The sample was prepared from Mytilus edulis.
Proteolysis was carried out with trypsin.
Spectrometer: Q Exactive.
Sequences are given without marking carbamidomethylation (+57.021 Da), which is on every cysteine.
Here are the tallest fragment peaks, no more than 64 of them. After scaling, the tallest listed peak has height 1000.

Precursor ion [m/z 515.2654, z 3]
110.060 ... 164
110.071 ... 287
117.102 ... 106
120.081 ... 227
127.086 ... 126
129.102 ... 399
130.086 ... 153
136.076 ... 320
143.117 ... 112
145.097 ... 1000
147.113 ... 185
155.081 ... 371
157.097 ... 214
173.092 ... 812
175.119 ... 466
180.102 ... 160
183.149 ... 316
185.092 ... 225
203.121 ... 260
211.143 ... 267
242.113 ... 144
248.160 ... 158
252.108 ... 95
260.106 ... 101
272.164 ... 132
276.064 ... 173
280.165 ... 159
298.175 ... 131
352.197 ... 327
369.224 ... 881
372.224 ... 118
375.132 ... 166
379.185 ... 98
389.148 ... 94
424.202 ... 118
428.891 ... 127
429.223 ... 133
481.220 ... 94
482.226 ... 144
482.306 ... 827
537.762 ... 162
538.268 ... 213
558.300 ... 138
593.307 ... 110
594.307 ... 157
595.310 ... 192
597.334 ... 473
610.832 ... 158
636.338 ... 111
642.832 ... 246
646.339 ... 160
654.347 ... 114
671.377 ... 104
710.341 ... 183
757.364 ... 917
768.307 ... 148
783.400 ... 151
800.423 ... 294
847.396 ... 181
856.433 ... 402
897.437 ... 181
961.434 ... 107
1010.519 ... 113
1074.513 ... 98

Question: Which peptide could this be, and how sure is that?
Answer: ATSPLLNHDLSM(+15.99)TK
Est. probability: 99%

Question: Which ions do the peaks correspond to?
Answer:
y1 147.11
y2 248.16
y4 482.23
y5 595.31
y6 710.34
y7 847.40
y7 2+ 424.20
y8 961.43
y8 2+ 481.22
y9 1074.51
y9 2+ 537.76
y10 2+ 594.31
y11 2+ 642.83
y11 3+ 428.89
b2 173.09
y1-H2O 129.10
y1-NH3 130.09
y6-CH4SO 646.34
y7-CH4SO 783.40
y8-CH4SO 897.44
y9-CH4SO 1010.52
y11-CH4SO 2+ 610.83
b2-H2O 155.08
b3-H2O 242.11
a2 145.10
internal SPL-H2O 280.17
internal SPL 298.18
imm H 110.07
y11 3+ isotope 429.22
y9 2+ isotope 538.27
Likely interfering peptide: TAVCDIPPR [z=2] - y1 175.12, y3 369.22, y4 482.31, y5 597.33, y6 757.36, y7 856.43